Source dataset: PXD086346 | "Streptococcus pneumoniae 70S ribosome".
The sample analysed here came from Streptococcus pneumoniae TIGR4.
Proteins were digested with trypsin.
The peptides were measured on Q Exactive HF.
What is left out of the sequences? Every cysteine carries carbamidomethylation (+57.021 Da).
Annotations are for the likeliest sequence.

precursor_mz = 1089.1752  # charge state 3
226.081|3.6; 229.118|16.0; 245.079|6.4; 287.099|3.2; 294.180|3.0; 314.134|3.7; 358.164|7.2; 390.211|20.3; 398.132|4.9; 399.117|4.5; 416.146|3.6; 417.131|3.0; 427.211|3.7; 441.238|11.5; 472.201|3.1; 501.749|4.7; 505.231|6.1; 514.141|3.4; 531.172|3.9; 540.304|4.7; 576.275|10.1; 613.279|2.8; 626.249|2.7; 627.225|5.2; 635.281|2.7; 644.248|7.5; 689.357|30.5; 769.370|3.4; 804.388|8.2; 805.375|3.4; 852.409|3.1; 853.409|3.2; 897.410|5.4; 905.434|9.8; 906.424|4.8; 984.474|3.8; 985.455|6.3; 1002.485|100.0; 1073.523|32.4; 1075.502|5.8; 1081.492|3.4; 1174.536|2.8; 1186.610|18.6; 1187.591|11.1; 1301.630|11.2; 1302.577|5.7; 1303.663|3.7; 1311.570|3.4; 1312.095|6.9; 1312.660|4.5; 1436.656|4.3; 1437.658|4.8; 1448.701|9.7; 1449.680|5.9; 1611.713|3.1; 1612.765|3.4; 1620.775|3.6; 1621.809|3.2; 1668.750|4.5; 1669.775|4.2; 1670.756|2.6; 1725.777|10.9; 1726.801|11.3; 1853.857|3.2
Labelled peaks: {"390.211": "y3+ +NTR", "505.231": "y4+ +D", "576.275": "y5+ +A", "689.357": "y6+ +L", "804.388": "y7+ +D", "905.434": "y8+ +T", "1002.485": "y9+ +P", "501.749": "y9++", "1073.523": "y10+ +A", "1186.610": "y11+ +L", "1301.630": "y12+ +D", "1448.701": "y13+ +F", "1725.777": "y16+ +GGY", "229.118": "b2+ +LD", "358.164": "b3+ +E", "472.201": "b4+ +N", "644.248": "b6+ +GD", "984.474": "y9-H2O+", "985.455": "y9-NH3+", "626.249": "b6-H2O+", "627.225": "b6-NH3+", "245.079": "internal-DE", "287.099": "internal-NGD", "314.134": "internal-DPT", "441.238": "internal-PTLE", "540.304": "internal-PTLEV", "613.279": "internal-PTDLAD"}
Putative IDs:
1. LDENGDPTLEVNDKGGYFDLAPTDLADNTR (99%)
Modified residues: none; Formula: C139H213N37O54; Bonds covered: 16 of 29; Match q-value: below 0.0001; Stretches of unproven order: L1-D2, G5-D6, P7-K14, G15-Y17, N28-R30